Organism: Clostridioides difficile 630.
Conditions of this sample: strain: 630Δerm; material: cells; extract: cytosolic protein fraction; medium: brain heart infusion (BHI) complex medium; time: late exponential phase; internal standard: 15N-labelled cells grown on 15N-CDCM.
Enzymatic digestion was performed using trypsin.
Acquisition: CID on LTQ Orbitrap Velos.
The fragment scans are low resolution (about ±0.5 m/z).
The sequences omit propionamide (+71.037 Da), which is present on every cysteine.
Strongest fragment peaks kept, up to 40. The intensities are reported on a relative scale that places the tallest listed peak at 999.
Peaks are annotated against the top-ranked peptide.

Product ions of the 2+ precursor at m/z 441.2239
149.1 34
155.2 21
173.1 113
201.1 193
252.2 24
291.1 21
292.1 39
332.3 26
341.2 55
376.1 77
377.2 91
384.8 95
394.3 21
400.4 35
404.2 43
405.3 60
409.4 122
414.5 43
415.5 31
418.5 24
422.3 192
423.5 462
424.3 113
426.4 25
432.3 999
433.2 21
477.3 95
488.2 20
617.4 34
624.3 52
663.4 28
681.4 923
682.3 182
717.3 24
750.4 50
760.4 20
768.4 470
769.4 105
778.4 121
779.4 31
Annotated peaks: 477.3 = y5 | 624.3 = y6 +M(+15.99) | 681.4 = y7 +G | 341.2 = y7++ | 768.4 = y8 +S | 384.8 = y8++ | 201.1 = b2 +LS | 405.3 = b4 +GM(+15.99) | 663.4 = y7-H2O | 750.4 = y8-H2O | 488.2 = b5-H2O | 717.3 = b8-H2O | 173.1 = a2 | 377.2 = a4 | 432.3 = p-H2O++ | 682.3 = y7 isotope | 769.4 = y8 isotope
Likeliest peptide: LSGM(+15.99)TGTAK, 0.99
Modifications: oxidation on M4
Elemental formula: C35H64N10O14S
Theoretical neutral mass: 880.4324 Da
Precursor error: +0.9 ppm
Explained intensity: 69%
Backbone bonds with an ion: 4 of 8
Observed mass: 880.433 Da